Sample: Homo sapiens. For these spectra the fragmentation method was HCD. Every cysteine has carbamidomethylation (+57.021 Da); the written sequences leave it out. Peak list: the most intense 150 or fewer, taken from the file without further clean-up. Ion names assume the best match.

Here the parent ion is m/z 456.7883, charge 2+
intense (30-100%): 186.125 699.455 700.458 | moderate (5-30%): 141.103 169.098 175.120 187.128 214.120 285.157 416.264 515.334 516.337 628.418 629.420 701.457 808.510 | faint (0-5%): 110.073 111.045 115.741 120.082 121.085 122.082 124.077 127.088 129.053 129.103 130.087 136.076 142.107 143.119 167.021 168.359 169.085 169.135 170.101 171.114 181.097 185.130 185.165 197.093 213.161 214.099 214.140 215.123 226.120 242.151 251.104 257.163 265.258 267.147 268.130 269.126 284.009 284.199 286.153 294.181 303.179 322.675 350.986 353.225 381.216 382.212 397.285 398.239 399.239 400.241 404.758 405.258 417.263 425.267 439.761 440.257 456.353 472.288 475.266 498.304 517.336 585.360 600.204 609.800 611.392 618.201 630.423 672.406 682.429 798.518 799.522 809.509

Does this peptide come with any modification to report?
No, none.

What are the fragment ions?
175.120 → y1
303.179 → y2
416.264 → y3
515.334 → y4
628.418 → y5
699.455 → y6
798.518 → y7
214.120 → b2
285.157 → b3
398.239 → b4
286.153 → y2-NH3
399.239 → y3-NH3
498.304 → y4-NH3
611.392 → y5-NH3
682.429 → y6-NH3
197.093 → b2-NH3
267.147 → b3-H2O
268.130 → b3-NH3
381.216 → b4-NH3
186.125 → a2
257.163 → a3
143.119 → int VA-CO
171.114 → int VA
185.130 → int AL
185.165 → int LV-CO
213.161 → int LV
242.151 → int LQ
284.199 → int VAL
397.285 → int ALVL
187.128 → a2 M+1
215.123 → b2 M+1
400.241 → y3-NH3 M+1
516.337 → y4 M+1
517.336 → y4 M+2
629.420 → y5 M+1
630.423 → y5 M+2
700.458 → y6 M+1
701.457 → y6 M+2

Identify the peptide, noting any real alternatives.
NVALVLQR - very high, 99%